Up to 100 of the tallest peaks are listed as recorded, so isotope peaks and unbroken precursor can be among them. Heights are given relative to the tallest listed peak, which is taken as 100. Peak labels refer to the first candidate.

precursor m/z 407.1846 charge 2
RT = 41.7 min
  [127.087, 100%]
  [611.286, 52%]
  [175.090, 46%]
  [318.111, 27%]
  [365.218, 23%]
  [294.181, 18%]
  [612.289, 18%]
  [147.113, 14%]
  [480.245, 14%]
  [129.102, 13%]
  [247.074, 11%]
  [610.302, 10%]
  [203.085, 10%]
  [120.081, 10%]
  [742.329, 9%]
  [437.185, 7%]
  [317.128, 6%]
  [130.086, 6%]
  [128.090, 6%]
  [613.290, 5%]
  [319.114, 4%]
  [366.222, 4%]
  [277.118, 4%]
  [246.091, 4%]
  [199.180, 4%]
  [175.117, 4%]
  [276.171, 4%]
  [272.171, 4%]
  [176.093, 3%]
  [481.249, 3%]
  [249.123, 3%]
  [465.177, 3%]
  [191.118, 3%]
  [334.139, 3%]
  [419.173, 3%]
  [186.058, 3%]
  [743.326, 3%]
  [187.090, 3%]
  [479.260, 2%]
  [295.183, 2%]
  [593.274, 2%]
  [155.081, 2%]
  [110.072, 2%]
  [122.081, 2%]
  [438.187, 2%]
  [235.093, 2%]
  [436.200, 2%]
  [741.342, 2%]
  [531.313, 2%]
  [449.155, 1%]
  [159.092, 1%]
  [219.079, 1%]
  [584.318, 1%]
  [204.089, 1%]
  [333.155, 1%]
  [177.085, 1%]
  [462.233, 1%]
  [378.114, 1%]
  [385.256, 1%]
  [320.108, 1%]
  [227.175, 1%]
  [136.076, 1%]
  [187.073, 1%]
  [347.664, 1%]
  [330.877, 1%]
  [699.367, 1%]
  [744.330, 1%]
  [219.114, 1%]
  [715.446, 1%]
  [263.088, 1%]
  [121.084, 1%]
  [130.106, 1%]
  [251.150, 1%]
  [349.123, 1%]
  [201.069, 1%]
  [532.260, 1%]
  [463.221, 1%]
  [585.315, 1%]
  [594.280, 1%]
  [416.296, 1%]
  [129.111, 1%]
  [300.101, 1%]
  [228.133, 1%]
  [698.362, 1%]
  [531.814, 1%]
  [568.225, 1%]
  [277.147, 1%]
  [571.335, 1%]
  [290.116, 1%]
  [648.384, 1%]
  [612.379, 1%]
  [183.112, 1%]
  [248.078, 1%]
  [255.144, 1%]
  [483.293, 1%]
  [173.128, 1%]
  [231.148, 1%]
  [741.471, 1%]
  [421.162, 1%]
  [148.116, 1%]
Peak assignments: y1 = 147.113, y2 = 294.181, y3 = 365.218, y4 = 480.245, y5 = 611.286, y6 = 742.329, b2 = 203.085, b4 = 449.155, y1-18 = 129.102, y1-17 = 130.086, y2-18 = 276.171, y4-18 = 462.233, y4-17 = 463.221, a2 = 175.090, internal-N[Deamidated]A = 187.073, internal-AF-28 = 191.118, internal-MN[Deamidated]-28 = 219.079, internal-AF = 219.114, internal-MM-28 = 235.093, internal-MN[Deamidated] = 247.074, internal-MM = 263.088, internal-MN[Deamidated]A = 318.111, internal-N[Deamidated]AF = 334.139, internal-MMN[Deamidated] = 378.114, internal-MN[Deamidated]AF = 465.177, immonium F = 120.081, immonium F iso1 = 121.084, y1-18 iso1 = 130.106, y1 iso1 = 148.116, a2 iso1 = 176.093, b2 iso1 = 204.089, internal-MN[Deamidated] iso1 = 248.078, y2 iso1 = 295.183, internal-MN[Deamidated]A iso1 = 319.114, y3 iso1 = 366.222, y4 iso1 = 481.249, y5 iso1 = 612.289, y5 iso2 = 613.290, y6 iso1 = 743.326, y6 iso2 = 744.330
Peptide call: AMMN[Deamidated]AFK, 99%
Modifications: deamidation on N4
Elemental formula: C35H56N8O10S2
Theoretical neutral mass: 812.3561 Da
Mass error: -1.8 ppm
Source protein: Transcription initiation factor IIB (GTF2B, Q00403)
Protein positions: 113-119
Species: Homo sapiens
Order not shown by the fragments: none

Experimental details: The sample was sourced from Homo sapiens. The digesting enzyme was trypsin. For these spectra the fragmentation method was HCD.